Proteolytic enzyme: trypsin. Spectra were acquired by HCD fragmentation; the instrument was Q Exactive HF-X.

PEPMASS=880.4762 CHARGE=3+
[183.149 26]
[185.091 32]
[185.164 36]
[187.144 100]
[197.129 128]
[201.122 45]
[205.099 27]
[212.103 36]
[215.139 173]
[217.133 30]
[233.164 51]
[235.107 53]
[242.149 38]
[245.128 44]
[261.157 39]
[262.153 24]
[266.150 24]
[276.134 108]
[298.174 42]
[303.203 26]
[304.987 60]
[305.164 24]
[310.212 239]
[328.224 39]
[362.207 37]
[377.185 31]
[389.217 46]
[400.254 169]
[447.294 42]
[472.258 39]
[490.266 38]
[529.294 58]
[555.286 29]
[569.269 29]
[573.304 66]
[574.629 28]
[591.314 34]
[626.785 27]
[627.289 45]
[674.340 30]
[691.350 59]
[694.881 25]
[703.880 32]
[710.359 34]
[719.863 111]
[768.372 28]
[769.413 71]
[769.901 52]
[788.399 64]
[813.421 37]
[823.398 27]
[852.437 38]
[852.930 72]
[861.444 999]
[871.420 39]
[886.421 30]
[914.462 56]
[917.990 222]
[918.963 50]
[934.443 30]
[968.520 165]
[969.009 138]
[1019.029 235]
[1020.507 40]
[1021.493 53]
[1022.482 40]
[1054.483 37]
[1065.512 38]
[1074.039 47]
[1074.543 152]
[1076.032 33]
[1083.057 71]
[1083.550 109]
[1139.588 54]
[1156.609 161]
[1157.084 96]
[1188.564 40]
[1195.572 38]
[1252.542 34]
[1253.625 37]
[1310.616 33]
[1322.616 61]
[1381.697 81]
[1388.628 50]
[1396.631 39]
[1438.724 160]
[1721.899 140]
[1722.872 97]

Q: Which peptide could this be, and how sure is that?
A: ITIFQTTLPSVGPGALENRDEPGVK
Chance of being right: 99%
Alternatives: none

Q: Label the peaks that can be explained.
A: 303.203 (y3), 400.254 (y4), 529.294 (y5), 914.462 (y8), 1156.609 (y10), 1381.697 (y13), 691.350 (y13^2+), 1438.724 (y14), 719.863 (y14^2+), 769.413 (y15^2+), 1721.899 (y17), 861.444 (y17^2+), 917.990 (y18^2+), 968.520 (y19^2+), 1019.029 (y20^2+), 1083.057 (y21^2+), 215.139 (b2), 328.224 (b3), 627.289 (y6-NH3), 1139.588 (y10-NH3), 852.437 (y17-H2O^2+), 852.930 (y17-NH3^2+), 1074.039 (y21-H2O^2+), 1074.543 (y21-NH3^2+), 197.129 (b2-H2O), 310.212 (b3-H2O), 187.144 (a2), 185.091 (int PS), 212.103 (int GPG), 233.164 (int IF-CO), 242.149 (int GAL), 261.157 (int IF), 276.134 (int FQ), 298.174 (int LPS), 362.207 (int TIF), 389.217 (int IFQ), 490.266 (int TIFQ), 1083.550 (y21^2+ 13C)

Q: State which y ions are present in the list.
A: y3, y4, y5, y8, y10, y13, y14, y15, y17, y18, y19, y20 and y21.

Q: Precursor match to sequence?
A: The error is +3.8 ppm, given a calculated m/z of 880.4728.

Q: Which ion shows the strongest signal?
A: For m/z 861.444, the assignment is y17^2+: the last 17 residues (PSVGPGALENRDEPGVK), charge 2+.